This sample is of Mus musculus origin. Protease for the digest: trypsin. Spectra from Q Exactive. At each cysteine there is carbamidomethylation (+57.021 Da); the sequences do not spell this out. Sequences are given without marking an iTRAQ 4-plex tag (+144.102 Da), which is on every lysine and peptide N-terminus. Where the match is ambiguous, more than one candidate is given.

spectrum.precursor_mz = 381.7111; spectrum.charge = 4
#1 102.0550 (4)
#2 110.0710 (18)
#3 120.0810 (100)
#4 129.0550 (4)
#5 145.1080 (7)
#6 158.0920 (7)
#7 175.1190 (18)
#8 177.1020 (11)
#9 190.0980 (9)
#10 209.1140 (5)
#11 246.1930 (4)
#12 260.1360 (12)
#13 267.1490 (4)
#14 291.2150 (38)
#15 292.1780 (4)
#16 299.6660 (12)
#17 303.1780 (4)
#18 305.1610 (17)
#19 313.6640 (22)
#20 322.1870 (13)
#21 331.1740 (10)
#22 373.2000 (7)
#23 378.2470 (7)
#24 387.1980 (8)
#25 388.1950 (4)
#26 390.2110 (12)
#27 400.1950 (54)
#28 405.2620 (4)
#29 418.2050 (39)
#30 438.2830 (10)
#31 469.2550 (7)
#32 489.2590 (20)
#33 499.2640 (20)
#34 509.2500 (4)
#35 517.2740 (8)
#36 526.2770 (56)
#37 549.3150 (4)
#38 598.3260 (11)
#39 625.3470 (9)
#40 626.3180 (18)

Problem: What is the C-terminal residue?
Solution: That is lysine (K).

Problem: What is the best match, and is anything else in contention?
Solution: MVNHFIAEFK - 0.99

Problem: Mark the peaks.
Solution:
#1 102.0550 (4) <immonium E>
#2 110.0710 (18) <immonium H>
#3 120.0810 (100) <immonium F>
#4 129.0550 (4) <?>
#5 145.1080 (7) <whole tag>
#6 158.0920 (7) <?>
#7 175.1190 (18) <?>
#8 177.1020 (11) <?>
#9 190.0980 (9) <?>
#10 209.1140 (5) <?>
#11 246.1930 (4) <?>
#12 260.1360 (12) <?>
#13 267.1490 (4) <?>
#14 291.2150 (38) <y1>
#15 292.1780 (4) <?>
#16 299.6660 (12) <?>
#17 303.1780 (4) <?>
#18 305.1610 (17) <?>
#19 313.6640 (22) <b4^2+>
#20 322.1870 (13) <?>
#21 331.1740 (10) <?>
#22 373.2000 (7) <?>
#23 378.2470 (7) <?>
#24 387.1980 (8) <b5^2+>
#25 388.1950 (4) <?>
#26 390.2110 (12) <?>
#27 400.1950 (54) <?>
#28 405.2620 (4) <?>
#29 418.2050 (39) <?>
#30 438.2830 (10) <y2>
#31 469.2550 (7) <internal-HFIA>
#32 489.2590 (20) <b3>
#33 499.2640 (20) <?>
#34 509.2500 (4) <?>
#35 517.2740 (8) <?>
#36 526.2770 (56) <?>
#37 549.3150 (4) <y3-H2O>
#38 598.3260 (11) <a4>
#39 625.3470 (9) <?>
#40 626.3180 (18) <b4>